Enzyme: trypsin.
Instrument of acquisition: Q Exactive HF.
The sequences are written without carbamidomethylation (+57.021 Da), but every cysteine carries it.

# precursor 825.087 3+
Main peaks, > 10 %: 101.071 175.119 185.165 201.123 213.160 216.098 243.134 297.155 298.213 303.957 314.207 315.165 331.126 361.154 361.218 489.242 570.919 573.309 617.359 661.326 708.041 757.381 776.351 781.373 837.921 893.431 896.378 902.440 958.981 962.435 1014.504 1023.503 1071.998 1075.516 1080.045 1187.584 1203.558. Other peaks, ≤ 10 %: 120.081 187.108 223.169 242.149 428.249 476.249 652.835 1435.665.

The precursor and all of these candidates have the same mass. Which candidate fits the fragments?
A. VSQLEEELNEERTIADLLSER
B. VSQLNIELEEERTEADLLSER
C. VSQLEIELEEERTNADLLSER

C

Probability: 0.99
Assigned peaks: [(175.119, "y1+"), (617.359, "y5+"), (781.373, "y13++"), (837.921, "y14++"), (902.440, "y15++"), (958.981, "y16++"), (1023.503, "y17++"), (1080.045, "y18++"), (1187.584, "y20++"), (187.108, "b2+"), (315.165, "b3+"), (428.249, "b4+"), (893.431, "y15-H2O++"), (1014.504, "y17-H2O++"), (297.155, "b3-H2O+"), (101.071, "immonium Q")]
Probable second peptide in the scan: LVTMQIWDTAGQER, charge 2, m/z 824.41; its peaks: b2+ 213.160, b3+ 314.207, y4+ 489.242, b5+ 573.309, y6+ 661.326, y7+ 776.351, y8+ 962.435, y9+ 1075.516, y12+ 1435.665